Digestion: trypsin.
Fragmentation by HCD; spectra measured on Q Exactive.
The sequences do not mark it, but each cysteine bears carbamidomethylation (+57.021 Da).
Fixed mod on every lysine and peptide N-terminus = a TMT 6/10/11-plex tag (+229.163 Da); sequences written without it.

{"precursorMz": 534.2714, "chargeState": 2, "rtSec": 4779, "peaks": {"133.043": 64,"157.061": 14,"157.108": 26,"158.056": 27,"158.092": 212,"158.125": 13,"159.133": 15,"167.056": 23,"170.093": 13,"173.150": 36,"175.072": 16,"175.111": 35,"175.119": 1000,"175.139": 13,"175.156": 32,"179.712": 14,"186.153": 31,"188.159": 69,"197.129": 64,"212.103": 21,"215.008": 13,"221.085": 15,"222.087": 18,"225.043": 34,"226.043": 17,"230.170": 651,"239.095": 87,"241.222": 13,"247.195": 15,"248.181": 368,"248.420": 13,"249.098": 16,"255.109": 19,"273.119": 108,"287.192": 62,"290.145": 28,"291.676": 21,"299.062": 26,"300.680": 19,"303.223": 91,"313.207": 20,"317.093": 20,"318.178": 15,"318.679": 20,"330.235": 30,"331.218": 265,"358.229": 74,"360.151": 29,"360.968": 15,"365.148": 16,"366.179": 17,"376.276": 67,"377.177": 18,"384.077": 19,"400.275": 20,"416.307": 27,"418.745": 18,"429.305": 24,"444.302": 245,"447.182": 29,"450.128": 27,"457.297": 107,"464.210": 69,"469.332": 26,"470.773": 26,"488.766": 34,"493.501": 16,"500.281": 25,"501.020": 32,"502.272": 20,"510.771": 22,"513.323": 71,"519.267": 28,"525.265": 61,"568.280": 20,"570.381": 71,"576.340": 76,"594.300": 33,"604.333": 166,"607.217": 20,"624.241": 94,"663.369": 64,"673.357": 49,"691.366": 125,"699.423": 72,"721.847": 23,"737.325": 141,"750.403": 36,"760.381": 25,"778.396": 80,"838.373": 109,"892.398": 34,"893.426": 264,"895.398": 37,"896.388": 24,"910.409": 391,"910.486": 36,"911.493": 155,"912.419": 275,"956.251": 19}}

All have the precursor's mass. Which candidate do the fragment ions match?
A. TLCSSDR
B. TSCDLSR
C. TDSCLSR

Option A, TLCSSDR.

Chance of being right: 99%
Marked peaks: 133.04 (imm C(cam)), 157.06 (internal SS-H2O), 157.11 (y1-H2O), 158.09 (y1-NH3), 175.07 (internal SS), 175.12 (y1), 230.17 (tag ion), 273.12 (y2-NH3), 290.15 (y2), 303.22 (a1), 331.22 (b1), 360.15 (y3-NH3), 377.18 (y3), 416.31 (a2), 444.30 (b2), 447.18 (y4-NH3), 450.13 (internal CSSD), 464.21 (y4), 525.27 (precursor-H2O^2+), 576.34 (a3), 604.33 (b3), 607.22 (y5-NH3), 624.24 (y5), 663.37 (a4), 673.36 (b4-H2O), 691.37 (b4), 737.33 (y6), 750.40 (a5), 760.38 (b5-H2O), 778.40 (b5), 893.43 (b6)